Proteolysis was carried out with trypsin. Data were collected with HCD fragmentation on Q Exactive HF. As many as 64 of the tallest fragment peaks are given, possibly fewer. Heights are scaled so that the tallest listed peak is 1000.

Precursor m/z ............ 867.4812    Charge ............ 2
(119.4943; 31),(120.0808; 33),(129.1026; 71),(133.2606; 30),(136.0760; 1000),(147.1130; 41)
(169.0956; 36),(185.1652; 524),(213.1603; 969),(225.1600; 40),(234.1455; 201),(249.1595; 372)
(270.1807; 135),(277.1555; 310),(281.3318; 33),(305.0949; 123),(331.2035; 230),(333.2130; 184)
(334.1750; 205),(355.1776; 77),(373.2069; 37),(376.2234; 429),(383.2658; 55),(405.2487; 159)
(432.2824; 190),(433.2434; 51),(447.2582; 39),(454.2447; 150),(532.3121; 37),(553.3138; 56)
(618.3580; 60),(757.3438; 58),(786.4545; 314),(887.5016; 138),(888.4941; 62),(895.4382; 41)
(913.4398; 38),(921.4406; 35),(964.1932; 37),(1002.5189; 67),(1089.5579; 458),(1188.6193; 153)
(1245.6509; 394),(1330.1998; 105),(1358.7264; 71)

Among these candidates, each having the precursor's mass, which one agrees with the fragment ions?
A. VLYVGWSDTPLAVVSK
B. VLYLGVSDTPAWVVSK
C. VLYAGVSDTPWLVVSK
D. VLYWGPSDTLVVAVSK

B fits best. b and y ions matched in the spectrum: 8 for A, 14 for B, 8 for C and 6 for D.

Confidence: 99%
Identified fragments: Y immonium at 136.08, b2 at 213.16, a2 at 185.17, y10 at 1089.56, b3 at 376.22, y12 at 1245.65, int(LY-CO) at 249.16, y7 at 786.45, int(LY) at 277.16, int(YLG) at 334.18, y2 at 234.15, y4 at 432.28, y3 at 333.21, y11 at 1188.62, int(PAWV) at 454.24, y8 at 887.50, int(LGV) at 270.18, int(PAW) at 355.18, y13 at 1358.73, y1-H2O at 129.10, y9 at 1002.52, y5 at 618.36, int(PAWVV) at 553.31, int(YLGV) at 433.24, y1 at 147.11, int(LYLG) at 447.26, int(PA) at 169.10